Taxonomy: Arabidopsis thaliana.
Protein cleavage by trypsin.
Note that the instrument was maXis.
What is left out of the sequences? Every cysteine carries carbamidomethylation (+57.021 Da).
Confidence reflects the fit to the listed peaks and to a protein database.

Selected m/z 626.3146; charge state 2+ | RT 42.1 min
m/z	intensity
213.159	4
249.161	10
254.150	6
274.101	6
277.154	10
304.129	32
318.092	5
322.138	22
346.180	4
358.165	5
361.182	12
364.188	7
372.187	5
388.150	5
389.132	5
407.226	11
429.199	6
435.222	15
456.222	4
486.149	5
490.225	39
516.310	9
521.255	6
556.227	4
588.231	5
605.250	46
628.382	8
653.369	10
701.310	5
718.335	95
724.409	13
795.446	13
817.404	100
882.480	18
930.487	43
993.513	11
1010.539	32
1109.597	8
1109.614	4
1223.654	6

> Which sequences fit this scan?
ASYLVLDEADR, 99%

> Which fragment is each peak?
| m/z | ion |
|---|---|
| 213.159 | int(LV) |
| 249.161 | int(YL-CO) |
| 277.154 | int(YL) |
| 304.129 | b(3)-H2O |
| 322.138 | b(3) |
| 361.182 | y(3) |
| 364.188 | int(SYL) |
| 407.226 | a(4) |
| 429.199 | int(LDEA) |
| 435.222 | b(4) |
| 490.225 | y(4) |
| 605.250 | y(5) |
| 701.310 | y(6)-NH3 |
| 718.335 | y(6) |
| 817.404 | y(7) |
| 930.487 | y(8) |